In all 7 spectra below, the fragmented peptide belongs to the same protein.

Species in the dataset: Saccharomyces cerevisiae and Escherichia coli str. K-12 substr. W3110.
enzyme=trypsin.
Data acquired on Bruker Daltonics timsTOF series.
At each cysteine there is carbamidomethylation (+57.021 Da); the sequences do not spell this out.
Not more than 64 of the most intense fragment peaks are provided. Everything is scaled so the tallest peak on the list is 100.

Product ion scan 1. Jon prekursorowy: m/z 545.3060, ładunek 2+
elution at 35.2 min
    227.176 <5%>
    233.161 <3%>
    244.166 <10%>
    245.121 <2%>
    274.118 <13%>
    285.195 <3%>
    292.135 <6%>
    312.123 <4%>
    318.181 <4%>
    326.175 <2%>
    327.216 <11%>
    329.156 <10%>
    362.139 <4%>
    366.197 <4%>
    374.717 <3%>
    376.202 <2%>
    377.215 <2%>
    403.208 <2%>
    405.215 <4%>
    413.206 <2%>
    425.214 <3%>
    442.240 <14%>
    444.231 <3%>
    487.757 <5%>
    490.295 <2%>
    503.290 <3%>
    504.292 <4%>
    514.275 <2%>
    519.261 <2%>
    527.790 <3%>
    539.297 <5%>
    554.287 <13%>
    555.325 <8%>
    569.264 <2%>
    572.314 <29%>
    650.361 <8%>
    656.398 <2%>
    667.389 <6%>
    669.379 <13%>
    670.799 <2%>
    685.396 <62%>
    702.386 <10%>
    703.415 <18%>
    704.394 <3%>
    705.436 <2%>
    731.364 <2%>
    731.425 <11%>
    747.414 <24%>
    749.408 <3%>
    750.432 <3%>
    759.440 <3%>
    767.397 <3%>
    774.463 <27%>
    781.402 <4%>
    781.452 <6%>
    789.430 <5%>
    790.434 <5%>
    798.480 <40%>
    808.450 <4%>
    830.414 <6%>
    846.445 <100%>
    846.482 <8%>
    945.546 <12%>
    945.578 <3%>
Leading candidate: GSFLLGRDPK
Certainty: 99%
Next best: -
Peak identities:
| m/z | ion |
|---|---|
| 227.176 | int. LL |
| 244.166 | y2 |
| 274.118 | b3-H2O |
| 292.135 | b3 |
| 327.216 | int. LGR |
| 329.156 | int. GRD |
| 377.215 | a4 |
| 405.215 | b4 |
| 442.240 | int. LGRD |
| 572.314 | y5 |
| 667.389 | y6-H2O |
| 685.396 | y6 |
| 731.425 | b7 |
| 781.452 | y7-NH3 |
| 798.480 | y7 |
| 846.445 | b8 |
| 945.546 | y8 |

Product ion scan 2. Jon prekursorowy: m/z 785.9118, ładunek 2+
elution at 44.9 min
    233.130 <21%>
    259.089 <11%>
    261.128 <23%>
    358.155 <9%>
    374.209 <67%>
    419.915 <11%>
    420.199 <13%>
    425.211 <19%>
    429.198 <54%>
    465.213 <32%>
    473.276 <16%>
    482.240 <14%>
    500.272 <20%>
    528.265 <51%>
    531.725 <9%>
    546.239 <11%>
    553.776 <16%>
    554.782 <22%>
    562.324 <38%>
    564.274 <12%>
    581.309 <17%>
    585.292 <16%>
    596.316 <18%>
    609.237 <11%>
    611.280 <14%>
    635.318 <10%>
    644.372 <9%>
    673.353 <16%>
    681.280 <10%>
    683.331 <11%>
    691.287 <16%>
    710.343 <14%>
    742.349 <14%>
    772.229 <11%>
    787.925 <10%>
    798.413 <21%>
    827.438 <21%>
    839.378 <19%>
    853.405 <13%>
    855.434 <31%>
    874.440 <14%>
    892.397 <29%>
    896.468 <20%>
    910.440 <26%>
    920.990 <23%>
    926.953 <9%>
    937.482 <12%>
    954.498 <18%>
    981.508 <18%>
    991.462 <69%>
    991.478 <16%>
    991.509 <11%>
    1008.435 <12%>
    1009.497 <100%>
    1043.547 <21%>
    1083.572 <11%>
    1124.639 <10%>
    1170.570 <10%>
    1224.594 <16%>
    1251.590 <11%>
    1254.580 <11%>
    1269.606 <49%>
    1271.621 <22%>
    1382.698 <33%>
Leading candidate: GIEEVGPNNVPYIVA
Certainty: 99%
Next best: -
Peak identities:
| m/z | ion |
|---|---|
| 374.209 | int. PYI |
| 429.198 | b4 |
| 473.276 | int. VPYI |
| 500.272 | a5 |
| 528.265 | b5 |
| 562.324 | y5 |
| 585.292 | b6 |
| 910.440 | b9 |
| 991.478 | b10-H2O |
| 1009.497 | b10 |
| 1043.547 | y10 |
| 1251.590 | b12-H2O |
| 1269.606 | b12 |
| 1382.698 | b13 |

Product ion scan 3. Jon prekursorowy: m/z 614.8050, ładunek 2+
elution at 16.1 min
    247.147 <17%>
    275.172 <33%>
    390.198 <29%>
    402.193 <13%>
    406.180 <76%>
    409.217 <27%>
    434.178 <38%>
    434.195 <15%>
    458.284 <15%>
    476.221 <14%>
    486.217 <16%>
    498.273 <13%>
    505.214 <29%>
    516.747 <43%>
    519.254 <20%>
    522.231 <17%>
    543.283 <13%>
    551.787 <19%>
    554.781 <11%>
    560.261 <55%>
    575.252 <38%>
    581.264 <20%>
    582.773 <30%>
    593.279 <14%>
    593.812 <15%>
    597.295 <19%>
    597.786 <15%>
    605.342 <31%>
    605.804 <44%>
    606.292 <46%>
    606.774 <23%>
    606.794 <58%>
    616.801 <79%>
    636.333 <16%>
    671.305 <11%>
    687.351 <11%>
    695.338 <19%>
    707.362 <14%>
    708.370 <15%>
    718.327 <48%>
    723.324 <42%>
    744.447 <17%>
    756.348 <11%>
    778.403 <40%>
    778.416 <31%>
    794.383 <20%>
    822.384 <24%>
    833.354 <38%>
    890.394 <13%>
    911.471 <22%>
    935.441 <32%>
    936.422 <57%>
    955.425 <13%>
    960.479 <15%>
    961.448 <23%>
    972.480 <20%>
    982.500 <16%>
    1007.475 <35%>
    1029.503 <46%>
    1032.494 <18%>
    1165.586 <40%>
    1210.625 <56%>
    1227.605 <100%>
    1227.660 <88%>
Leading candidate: QAGGHAAFVDAGK
Certainty: 99%
Next best: -
Peak identities:
| m/z | ion |
|---|---|
| 275.172 | y3 |
| 390.198 | y4 |
| 434.178 | b5-NH3 |
| 505.214 | b6-NH3 |
| 593.279 | b7 |
| 605.804 | p-H2O 2+ |
| 606.292 | p-NH3 2+ |
| 606.794 | p-NH3 2+ isotope |
| 636.333 | y6 |
| 707.362 | y7 |
| 723.324 | b8-NH3 |
| 778.416 | y8 |
| 822.384 | b9-NH3 |
| 936.422 | b10-H2O |
| 972.480 | y10 |
| 1007.475 | b11-H2O |
| 1029.503 | y11 |

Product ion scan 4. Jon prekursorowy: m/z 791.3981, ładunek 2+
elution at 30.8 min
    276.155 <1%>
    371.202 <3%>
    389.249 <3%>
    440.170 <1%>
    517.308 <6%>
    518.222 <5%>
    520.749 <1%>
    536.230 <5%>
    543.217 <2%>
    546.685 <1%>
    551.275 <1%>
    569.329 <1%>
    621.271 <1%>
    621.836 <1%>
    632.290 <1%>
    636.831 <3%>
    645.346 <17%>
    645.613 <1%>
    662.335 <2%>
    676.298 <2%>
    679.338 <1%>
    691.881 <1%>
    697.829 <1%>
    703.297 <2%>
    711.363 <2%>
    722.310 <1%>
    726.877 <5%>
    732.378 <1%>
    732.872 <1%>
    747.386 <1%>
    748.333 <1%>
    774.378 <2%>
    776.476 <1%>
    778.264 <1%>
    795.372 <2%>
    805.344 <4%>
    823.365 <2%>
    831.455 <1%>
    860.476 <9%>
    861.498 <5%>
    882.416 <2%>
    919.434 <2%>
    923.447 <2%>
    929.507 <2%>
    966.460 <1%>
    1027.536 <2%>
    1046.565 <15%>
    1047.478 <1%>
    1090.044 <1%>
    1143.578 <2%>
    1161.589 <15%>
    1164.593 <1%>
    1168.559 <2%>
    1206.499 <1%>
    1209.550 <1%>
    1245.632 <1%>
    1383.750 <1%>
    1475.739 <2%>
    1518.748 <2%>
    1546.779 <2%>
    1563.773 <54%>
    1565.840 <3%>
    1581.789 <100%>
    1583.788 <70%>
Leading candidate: EYKDWTIEQITR
Certainty: 99%
Next best: -
Peak identities:
| m/z | ion |
|---|---|
| 389.249 | y3 |
| 517.308 | y4 |
| 518.222 | b4-H2O |
| 536.230 | b4 |
| 636.831 | y10-NH3 2+ |
| 645.346 | y10 2+ |
| 722.310 | b5 |
| 726.877 | y11 2+ |
| 805.344 | b6-H2O |
| 823.365 | b6 |
| 860.476 | y7 |
| 919.434 | b7-NH3 |
| 1046.565 | y8 |
| 1047.478 | b8-H2O |
| 1143.578 | y9-H2O |
| 1161.589 | y9 |
| 1581.789 | p |

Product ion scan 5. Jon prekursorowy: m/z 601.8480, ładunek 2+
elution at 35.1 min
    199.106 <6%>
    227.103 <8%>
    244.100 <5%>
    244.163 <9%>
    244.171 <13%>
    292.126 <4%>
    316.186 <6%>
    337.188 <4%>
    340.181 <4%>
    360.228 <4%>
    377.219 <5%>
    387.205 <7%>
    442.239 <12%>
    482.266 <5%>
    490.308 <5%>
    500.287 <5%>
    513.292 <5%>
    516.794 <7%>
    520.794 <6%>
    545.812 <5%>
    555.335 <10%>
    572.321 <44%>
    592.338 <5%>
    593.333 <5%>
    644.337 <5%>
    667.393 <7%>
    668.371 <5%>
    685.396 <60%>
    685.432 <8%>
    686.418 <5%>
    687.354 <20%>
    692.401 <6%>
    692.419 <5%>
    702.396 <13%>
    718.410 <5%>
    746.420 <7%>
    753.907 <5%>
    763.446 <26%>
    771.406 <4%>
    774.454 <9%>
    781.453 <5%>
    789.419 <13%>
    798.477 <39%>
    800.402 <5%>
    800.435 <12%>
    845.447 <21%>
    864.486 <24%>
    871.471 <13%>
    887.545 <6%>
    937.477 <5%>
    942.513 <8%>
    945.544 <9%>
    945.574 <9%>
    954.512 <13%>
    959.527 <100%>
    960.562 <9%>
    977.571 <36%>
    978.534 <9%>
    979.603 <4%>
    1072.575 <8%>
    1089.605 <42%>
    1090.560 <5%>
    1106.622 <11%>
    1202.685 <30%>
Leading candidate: IGSFLLGRDPK
Certainty: 99%
Next best: -
Peak identities:
| m/z | ion |
|---|---|
| 244.163 | y2 |
| 292.126 | int. GSF |
| 387.205 | b4-H2O |
| 442.239 | int. LGRD |
| 500.287 | b5-H2O |
| 516.794 | y9 2+ |
| 572.321 | y5 |
| 593.333 | p-NH3 2+ |
| 667.393 | y6-H2O |
| 668.371 | y6-NH3 |
| 685.396 | y6 |
| 781.453 | y7-NH3 |
| 798.477 | y7 |
| 942.513 | b9-NH3 |
| 945.544 | y8 |
| 959.527 | b9 |
| 1072.575 | y10-NH3 |
| 1089.605 | y10 |
| 1202.685 | p |

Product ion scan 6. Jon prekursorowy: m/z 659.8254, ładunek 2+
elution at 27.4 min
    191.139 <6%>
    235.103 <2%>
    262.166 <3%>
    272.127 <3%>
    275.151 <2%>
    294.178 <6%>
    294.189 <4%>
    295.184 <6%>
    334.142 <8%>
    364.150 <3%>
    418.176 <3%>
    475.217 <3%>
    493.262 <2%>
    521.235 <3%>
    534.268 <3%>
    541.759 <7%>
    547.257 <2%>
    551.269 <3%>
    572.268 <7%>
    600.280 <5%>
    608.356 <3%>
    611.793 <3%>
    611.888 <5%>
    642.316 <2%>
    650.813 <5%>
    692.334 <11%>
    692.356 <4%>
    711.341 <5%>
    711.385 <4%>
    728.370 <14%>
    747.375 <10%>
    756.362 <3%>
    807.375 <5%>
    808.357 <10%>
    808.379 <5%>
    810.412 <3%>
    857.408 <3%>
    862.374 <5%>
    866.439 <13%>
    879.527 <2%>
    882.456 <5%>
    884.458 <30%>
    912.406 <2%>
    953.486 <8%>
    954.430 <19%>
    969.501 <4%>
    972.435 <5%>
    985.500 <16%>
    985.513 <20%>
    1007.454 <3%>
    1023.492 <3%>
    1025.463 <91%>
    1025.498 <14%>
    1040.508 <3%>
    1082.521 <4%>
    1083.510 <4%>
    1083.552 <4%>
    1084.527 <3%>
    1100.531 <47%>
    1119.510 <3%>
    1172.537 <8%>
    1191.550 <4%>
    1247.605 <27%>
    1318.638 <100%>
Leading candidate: AFDTGVRYDFK
Certainty: 99%
Next best: -
Peak identities:
| m/z | ion |
|---|---|
| 294.178 | y2 |
| 334.142 | b3 |
| 364.150 | int. FDT |
| 493.262 | y8 2+ |
| 534.268 | int. VRYD |
| 541.759 | y9-H2O 2+ |
| 572.268 | y4 |
| 650.813 | p-H2O 2+ |
| 711.341 | y5-NH3 |
| 728.370 | y5 |
| 747.375 | b7 |
| 810.412 | y6-NH3 |
| 866.439 | y7-H2O |
| 884.458 | y7 |
| 985.513 | y8 |
| 1007.454 | b9-H2O |
| 1025.463 | b9 |
| 1082.521 | y9-H2O |
| 1083.510 | y9-NH3 |
| 1100.531 | y9 |
| 1172.537 | b10 |
| 1247.605 | y10 |
| 1318.638 | p |

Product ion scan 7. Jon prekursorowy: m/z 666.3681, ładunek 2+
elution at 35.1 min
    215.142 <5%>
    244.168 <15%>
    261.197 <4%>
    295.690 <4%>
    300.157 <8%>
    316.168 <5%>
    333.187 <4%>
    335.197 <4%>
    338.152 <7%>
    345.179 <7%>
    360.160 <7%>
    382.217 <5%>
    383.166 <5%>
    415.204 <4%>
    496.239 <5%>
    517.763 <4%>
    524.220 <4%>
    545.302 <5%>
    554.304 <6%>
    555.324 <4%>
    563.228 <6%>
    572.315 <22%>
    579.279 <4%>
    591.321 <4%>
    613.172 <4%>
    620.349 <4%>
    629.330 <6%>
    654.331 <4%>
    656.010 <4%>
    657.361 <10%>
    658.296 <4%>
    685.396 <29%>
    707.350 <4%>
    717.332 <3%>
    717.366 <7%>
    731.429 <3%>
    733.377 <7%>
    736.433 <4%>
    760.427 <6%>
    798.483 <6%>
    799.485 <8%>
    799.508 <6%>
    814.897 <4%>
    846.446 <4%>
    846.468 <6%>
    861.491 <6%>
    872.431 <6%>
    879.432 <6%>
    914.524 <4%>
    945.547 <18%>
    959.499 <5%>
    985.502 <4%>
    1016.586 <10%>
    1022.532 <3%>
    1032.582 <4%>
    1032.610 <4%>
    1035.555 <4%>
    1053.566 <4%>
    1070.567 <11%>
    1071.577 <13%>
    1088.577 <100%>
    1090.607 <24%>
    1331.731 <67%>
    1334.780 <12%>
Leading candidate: EIGSFLLGRDPK
Certainty: 99%
Next best: -
Peak identities:
| m/z | ion |
|---|---|
| 215.142 | a2 |
| 244.168 | y2 |
| 300.157 | b3 |
| 545.302 | y10 2+ |
| 554.304 | y5-H2O |
| 572.315 | y5 |
| 629.330 | b6-H2O |
| 657.361 | p-H2O 2+ |
| 685.396 | y6 |
| 760.427 | b7 |
| 798.483 | y7 |
| 945.547 | y8 |
| 1032.582 | y9 |
| 1070.567 | b10-H2O |
| 1071.577 | y10-H2O |
| 1088.577 | b10 |
| 1331.731 | p |

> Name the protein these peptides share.
Tryptophanase (tnaA, Q8XB34, Escherichia coli).

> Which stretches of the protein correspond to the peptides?
AFDTGVRYDFK (158-168), GIEEVGPNNVPYIVA (179-193), EYKDWTIEQITR (244-255), QAGGHAAFVDAGK (354-366), EIGSFLLGRDPK (395-406), IGSFLLGRDPK (396-406), GSFLLGRDPK (397-406).

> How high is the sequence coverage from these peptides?
Coverage 13% (63/471 residues).